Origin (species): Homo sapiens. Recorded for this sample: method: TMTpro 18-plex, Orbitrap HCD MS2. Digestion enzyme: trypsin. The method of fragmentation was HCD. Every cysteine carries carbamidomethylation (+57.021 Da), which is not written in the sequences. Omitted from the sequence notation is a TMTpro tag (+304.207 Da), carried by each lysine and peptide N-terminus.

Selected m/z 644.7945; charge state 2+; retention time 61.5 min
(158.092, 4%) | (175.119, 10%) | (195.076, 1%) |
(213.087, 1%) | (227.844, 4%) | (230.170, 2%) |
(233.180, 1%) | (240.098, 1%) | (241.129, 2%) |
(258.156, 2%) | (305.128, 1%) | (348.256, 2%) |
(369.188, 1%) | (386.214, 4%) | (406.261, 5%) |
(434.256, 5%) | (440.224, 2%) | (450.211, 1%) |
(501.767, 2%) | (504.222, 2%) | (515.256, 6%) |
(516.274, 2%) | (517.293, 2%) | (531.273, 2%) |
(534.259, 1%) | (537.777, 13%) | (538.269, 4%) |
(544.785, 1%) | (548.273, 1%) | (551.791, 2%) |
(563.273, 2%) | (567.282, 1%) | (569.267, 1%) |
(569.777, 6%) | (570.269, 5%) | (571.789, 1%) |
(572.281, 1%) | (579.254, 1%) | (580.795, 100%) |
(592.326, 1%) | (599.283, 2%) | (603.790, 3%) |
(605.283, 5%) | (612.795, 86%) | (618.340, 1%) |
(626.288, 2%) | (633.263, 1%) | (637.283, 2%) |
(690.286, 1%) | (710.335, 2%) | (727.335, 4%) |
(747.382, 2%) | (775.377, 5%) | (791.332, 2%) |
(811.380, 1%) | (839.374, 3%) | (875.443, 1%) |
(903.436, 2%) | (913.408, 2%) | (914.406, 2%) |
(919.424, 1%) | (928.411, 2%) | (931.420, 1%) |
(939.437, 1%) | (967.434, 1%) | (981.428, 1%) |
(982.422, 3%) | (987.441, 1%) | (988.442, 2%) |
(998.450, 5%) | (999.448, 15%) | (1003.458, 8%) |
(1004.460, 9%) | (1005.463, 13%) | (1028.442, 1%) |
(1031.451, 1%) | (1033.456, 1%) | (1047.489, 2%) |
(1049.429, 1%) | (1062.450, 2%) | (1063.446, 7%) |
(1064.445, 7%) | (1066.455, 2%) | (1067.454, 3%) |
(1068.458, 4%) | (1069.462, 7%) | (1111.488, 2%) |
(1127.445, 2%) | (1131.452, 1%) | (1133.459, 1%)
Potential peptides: {"EM[+15.9949]EEQM[+15.9949]R": "fairly high, 90%"}
Monoisotopic mass: 1287.5760 Da; Error: -1.2 ppm; Matched intensity: 33%; Bonds covered: 5 of 6; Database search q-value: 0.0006; From protein: Splicing factor, proline- and glutamine-rich (SFPQ, P23246); Organism: Homo sapiens; Measured neutral mass: 1287.574 Da; Stretches of unproven order: M2-E3
Peak identities: {"y1": 175.119, "y3": 450.211, "y4": 579.254, "b1": 434.256, "b3": 710.335, "b4": 839.374, "b5": 967.434, "y1-NH3": 158.092, "y2-CH4SO": 258.156, "y2-NH3": 305.128, "y3-CH4SO": 386.214, "y4-CH4SO": 515.256, "y5-H2O": 690.286, "y6-CH4SO": 791.332, "b2-CH4SO": 517.293, "b4-CH4SO": 775.377, "b5-CH4SO": 903.436, "a1": 406.261, "a4": 811.380, "a5": 939.437, "p-CH4SO++": 612.795}